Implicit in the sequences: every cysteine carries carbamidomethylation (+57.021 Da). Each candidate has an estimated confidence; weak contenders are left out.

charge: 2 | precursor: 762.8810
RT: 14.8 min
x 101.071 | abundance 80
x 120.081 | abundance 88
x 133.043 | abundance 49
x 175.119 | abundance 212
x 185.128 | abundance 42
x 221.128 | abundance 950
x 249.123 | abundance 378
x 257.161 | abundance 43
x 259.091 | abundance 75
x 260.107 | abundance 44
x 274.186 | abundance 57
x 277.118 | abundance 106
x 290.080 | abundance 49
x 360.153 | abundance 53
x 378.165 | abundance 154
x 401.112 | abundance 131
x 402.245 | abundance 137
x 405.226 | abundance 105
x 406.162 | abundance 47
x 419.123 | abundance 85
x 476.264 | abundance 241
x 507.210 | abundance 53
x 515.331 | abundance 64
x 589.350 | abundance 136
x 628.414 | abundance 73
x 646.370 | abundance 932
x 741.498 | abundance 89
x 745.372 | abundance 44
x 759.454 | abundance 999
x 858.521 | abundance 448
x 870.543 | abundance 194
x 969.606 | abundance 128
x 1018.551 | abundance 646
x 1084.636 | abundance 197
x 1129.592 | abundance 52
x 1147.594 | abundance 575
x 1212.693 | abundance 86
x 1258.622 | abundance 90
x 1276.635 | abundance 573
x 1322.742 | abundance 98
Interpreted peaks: 175.119 -> y1 +R, 274.186 -> y2 +V, 405.226 -> y3 +M, 476.264 -> y4 +A, 589.350 -> y5 +L, 646.370 -> y6 +G, 759.454 -> y7 +L, 858.521 -> y8 +V, 1018.551 -> y9 +C, 1147.594 -> y10 +E, 1276.635 -> y11 +E, 249.123 -> b2 +TF, 378.165 -> b3 +E, 507.210 -> b4 +E, 257.161 -> y2-NH3, 1129.592 -> y10-H2O, 1258.622 -> y11-H2O, 360.153 -> b3-H2O, 221.128 -> a2, 185.128 -> internal LA, 259.091 -> internal EE, 260.107 -> internal CV, 277.118 -> internal FE, 290.080 -> internal EC, 401.112 -> internal EEC-H2O, 406.162 -> internal FEE, 419.123 -> internal EEC, 120.081 -> Imm-F, 133.043 -> Imm-C(cam)
Candidate sequences:
  TFEECVLGLAMVR | 99%
Modified residues: only the fixed ones; Molecular formula: C66H109N17O20S2; Theoretical neutral mass: 1523.7476 Da; Mass error: -0.1 ppm

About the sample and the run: Sample conditions: material: cells. Enzyme: trypsin. Acquisition instrument: Orbitrap Fusion Lumos.